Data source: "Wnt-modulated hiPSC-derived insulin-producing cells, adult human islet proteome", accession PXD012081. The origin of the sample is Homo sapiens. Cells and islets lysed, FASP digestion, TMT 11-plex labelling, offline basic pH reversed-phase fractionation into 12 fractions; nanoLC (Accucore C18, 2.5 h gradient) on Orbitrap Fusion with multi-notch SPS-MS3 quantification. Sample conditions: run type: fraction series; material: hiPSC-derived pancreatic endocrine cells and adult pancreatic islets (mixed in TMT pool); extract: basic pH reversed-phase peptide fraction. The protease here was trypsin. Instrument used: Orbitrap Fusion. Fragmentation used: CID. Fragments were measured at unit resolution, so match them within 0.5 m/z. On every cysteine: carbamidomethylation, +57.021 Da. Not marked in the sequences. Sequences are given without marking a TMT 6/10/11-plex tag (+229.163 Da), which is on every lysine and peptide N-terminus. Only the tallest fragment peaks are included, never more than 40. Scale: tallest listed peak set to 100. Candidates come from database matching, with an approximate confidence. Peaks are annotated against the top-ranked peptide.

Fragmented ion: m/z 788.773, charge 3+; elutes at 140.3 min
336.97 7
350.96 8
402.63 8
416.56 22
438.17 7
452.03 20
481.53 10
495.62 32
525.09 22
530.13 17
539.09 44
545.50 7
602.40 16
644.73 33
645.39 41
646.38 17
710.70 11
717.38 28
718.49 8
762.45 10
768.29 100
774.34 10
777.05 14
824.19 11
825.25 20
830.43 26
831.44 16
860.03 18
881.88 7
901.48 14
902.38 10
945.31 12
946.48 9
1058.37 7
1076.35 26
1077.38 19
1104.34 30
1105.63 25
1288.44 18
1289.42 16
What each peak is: 717.38 y7, 830.43 y8, 945.31 y9, 350.96 b2^2, 416.56 b3^2, 452.03 b4^2, 495.62 b5^2, 710.70 b9^2, 768.29 b10^2, 860.03 b12^2, 901.48 b13-H2O^2, 539.09 y10^2 or b6^2, 644.73 y12^2 or b8^2, 1076.35 y10 or b6, 1288.44 y12 or b8, 718.49 y7 isotope, 946.48 y9 isotope
Peptide matches: {"KIMASSPDMDLATVSALR": "high"}
Elemental formula: C96[13C]8H180N24[15N]2O31S2
From protein: Pyrroline-5-carboxylate reductase 1, mitochondrial (PYCR1, P32322)
Residues: 29-46
Species: Homo sapiens
Neutral mass: 2363.297 Da
Order not shown by the fragments: K1-I2, S6-M9, T13-R18